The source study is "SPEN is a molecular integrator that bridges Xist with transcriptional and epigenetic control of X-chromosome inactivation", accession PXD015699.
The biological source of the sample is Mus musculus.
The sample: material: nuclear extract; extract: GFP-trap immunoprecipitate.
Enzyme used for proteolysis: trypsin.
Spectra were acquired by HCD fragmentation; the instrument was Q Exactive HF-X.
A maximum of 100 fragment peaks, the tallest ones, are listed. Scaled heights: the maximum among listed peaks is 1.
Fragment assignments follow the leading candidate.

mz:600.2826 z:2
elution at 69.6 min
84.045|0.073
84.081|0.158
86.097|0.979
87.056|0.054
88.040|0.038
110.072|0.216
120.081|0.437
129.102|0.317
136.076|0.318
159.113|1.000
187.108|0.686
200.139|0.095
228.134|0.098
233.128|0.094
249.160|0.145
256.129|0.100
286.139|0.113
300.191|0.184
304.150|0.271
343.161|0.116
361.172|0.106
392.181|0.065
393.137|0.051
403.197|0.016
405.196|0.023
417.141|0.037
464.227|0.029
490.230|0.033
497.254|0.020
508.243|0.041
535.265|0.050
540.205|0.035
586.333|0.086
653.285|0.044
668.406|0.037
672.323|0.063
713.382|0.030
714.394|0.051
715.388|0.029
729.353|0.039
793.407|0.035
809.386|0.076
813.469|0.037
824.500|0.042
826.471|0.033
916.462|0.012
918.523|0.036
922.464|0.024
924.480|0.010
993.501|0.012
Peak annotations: 304.150 [y3 +PTS]; 361.172 [y4 +G]; 508.243 [y5 +F]; 187.108 [b2 +SV]; 300.191 [b3 +L]; 88.040 [y1-H2O]; 286.139 [y3-H2O]; 343.161 [y4-H2O]; 490.230 [y5-H2O]; 159.113 [a2]; 256.129 [internal GPT]; 392.181 [internal LYD]; 403.197 [internal FGPT]; 86.097 [immonium L/I]; 87.056 [immonium N]; 120.081 [immonium F]; 136.076 [immonium Y]
Peptide call: SVLYDNFGPTS
Estimated confidence: high, 99%
Also possible: nothing close
Chemical formula: C54H78N12O19 | Cleavages seen: 5 of 10 | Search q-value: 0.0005 | From protein: tRNA pseudouridine synthase-like 1 (Pusl1, A2ADA5) | Position in protein: 281-291 | Observed mass: 1198.551 Da | Order taken from the database: S1-V2, Y4-N6, P9-S11